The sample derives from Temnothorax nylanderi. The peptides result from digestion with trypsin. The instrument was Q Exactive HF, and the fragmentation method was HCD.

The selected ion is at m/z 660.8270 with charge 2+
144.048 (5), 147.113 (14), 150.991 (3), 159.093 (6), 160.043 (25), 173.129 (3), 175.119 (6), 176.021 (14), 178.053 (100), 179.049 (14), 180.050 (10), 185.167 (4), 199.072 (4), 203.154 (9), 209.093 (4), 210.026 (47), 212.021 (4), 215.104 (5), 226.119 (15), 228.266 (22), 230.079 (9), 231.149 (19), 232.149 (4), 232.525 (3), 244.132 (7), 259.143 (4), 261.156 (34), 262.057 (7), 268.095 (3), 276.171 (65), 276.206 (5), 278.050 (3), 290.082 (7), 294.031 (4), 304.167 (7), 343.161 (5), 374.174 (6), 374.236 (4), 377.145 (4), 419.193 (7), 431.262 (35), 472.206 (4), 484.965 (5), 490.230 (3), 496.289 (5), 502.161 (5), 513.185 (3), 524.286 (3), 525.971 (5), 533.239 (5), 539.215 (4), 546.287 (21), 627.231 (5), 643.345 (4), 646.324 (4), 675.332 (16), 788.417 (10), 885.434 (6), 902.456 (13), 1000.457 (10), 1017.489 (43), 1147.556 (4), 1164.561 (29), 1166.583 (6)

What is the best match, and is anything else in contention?
- [Carbamidomethyl]-VFDNLEDGINK (85%)
- other (15%)

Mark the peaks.
147.113,y1
230.079,internal DN
244.132,y2-NH3
261.156,y2
276.171,a2
304.167,b2
343.161,internal DNL
377.145,internal FDN
419.193,b3
431.262,y4
472.206,internal DNLE
490.230,internal FDNL
533.239,b4
546.287,y5
646.324,b5
675.332,y6
788.417,y7
885.434,y8-NH3
902.456,y8
1000.457,y9-NH3
1017.489,y9
1164.561,y10